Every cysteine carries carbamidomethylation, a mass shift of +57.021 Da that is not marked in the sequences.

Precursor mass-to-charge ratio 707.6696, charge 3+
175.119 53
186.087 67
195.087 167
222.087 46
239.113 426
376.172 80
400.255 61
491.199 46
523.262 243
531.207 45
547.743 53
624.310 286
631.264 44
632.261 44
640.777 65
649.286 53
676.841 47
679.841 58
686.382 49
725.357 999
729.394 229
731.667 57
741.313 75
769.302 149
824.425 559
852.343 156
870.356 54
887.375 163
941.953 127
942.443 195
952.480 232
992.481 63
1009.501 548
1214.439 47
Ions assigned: y1 = 175.119 | y4 = 523.262 | y5 = 624.310 | y6 = 725.357 | y7 = 824.425 | y8 = 952.480 | y9 = 1009.501 | y11(2+) = 676.841 | y15(2+) = 941.953 | b2 = 239.113 | b3 = 376.172 | b4 = 491.199 | b6 = 769.302 | b7 = 870.356 | b10(2+) = 649.286 | y9-NH3 = 992.481 | b7-H2O = 852.343 | b8-H2O(2+) = 547.743 | b10-NH3(2+) = 640.777 | a6 = 741.313 | GQ internal = 186.087
Possible identities:
1. THHDMFTK[GG]GQVTTGQYR - 0.99
Monoisotopic mass: 2119.9858 Da; Precursor error: +0.6 ppm; Share of listed intensity explained: 78%; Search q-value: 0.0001; Organism: Mus musculus; Observed mass: 2119.987 Da; Order not shown by the fragments: T1-H2, M5-F6, G14-Y16

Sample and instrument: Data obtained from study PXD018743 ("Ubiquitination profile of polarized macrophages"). Sample: Mus musculus. The study profiles protein ubiquitination in mouse macrophages polarized by different stimuli. Macrophages treated with PBS (control), LPS (pro-inflammatory) or IL-4 (alternative stimulation) were subjected to ubiquitin-remnant (K-ε-GG) peptide enrichment and label-free LC-MS/MS, one run per condition. Experimental condition: material: macrophages; treatment: lipopolysaccharide; extract: K-ε-GG ubiquitin remnant peptide enrichment. Digestion was done with trypsin. Fragmentation: HCD; instrument: Q Exactive.